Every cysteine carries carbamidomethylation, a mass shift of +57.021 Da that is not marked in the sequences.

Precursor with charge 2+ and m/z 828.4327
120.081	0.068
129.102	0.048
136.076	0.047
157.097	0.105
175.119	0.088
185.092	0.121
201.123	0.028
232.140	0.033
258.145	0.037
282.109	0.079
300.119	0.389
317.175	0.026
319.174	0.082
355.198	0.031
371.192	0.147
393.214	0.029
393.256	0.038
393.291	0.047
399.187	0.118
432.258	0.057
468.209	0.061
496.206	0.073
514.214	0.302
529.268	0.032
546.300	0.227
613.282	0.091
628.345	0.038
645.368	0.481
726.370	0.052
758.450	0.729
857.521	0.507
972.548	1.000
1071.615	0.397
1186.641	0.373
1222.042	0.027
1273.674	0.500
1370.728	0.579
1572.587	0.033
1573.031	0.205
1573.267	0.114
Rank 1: N(+0.98)GLPSDVDVIVNLSGR [strong]
Modified residues: deamidation on N1
Precursor mass error: -1.1 ppm
Intensity explained: 86%
Backbone bonds with an ion: 13 of 15
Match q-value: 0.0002
Order not fixed by the main ion series: N1-L3
Ions assigned: 157.097 int. PS-CO | 175.119 y1 | 185.092 int. PS | 201.123 int. LS | 232.140 y2 | 258.145 a3 | 282.109 int. PSD-H2O | 300.119 int. PSD | 319.174 y3 | 355.198 int. GLPS | 399.187 int. PSDV | 432.258 y4 | 514.214 int. PSDVD | 529.268 y5-NH3 | 546.300 y5 | 613.282 int. PSDVDV | 628.345 y6-NH3 | 645.368 y6 | 758.450 y7 | 857.521 y8 | 972.548 y9 | 1071.615 y10 | 1186.641 y11 | 1273.674 y12 | 1370.728 y13

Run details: The sample was sourced from Schistosoma mansoni. The sample: material: esophageal fragment; time: adult, 45 days after mouse infection. Digested with trypsin.